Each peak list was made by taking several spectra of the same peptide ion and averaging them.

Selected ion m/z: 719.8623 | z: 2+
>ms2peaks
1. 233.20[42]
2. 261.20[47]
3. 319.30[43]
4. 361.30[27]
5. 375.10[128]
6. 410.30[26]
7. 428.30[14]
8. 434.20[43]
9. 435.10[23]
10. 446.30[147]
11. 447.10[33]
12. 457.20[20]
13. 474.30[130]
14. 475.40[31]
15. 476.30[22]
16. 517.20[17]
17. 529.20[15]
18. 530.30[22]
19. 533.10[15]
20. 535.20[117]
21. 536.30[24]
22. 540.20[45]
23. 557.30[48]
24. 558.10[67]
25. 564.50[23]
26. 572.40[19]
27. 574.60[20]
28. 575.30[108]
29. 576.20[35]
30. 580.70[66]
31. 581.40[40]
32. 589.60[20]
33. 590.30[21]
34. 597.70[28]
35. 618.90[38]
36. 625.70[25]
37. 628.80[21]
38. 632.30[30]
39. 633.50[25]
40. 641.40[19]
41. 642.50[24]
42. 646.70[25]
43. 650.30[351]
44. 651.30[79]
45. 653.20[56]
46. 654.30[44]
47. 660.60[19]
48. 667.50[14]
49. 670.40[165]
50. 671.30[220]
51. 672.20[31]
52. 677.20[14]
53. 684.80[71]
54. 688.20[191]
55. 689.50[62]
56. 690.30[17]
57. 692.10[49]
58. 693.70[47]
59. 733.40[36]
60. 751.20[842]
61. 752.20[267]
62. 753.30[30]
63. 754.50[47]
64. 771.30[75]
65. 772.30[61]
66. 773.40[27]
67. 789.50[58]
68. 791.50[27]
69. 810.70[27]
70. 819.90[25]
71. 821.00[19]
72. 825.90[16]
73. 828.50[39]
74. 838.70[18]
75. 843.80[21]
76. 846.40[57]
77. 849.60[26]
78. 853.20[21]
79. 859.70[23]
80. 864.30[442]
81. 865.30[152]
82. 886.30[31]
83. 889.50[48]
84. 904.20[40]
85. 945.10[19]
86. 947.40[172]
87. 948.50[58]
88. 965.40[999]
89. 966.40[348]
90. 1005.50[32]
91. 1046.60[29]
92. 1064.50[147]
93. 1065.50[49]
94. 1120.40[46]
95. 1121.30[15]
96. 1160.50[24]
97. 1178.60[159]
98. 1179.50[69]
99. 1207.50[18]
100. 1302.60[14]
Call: FLNVTLTDTDSGR
Match probability: 0.99
Runners-up: none in contention
Modifications: none
Elemental formula: C61H99N17O23
Monoisotopic mass: 1437.7100 Da
Cleavages seen: 10 of 12
Protein: Probable diguanylate cyclase DgcJ (dgcJ, P76237)
Protein positions: 260-272
Organism: Escherichia coli
Order not fixed by the main ion series: F1-L2, G12-R13
Marked peaks: a2 at 233.20 | b2 at 261.20 | y3 at 319.30 | b3 at 375.10 | y4 at 434.20 | a4 at 446.30 | b4-17 at 457.20 | b4 at 474.30 | b4 iso1 at 475.40 | y5 at 535.20 | y5 iso1 at 536.30 | b5-18 at 557.30 | b5-17 at 558.10 | b5 at 575.30 | b5 iso1 at 576.20 | y6-18 at 632.30 | y6 at 650.30 | y6 iso1 at 651.30 | b6-18 at 670.40 | b6-17 at 671.30 | b6-17 iso1 at 672.20 | b6 at 688.20 | y7 at 751.20 | y7 iso1 at 752.20 | b7-18 at 771.30 | b7 at 789.50 | y8-18 at 846.40 | y8 at 864.30 | y8 iso1 at 865.30 | y9-18 at 947.40 | y9 at 965.40 | y9 iso1 at 966.40 | b9 at 1005.50 | y10 at 1064.50 | y10 iso1 at 1065.50 | b10 at 1120.40 | b10 iso1 at 1121.30 | y11-18 at 1160.50 | y11 at 1178.60 | b11 at 1207.50

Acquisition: Taxonomy: Escherichia coli. Precursor fragmentation: CID. Expect fragment mass errors of up to 0.5 m/z.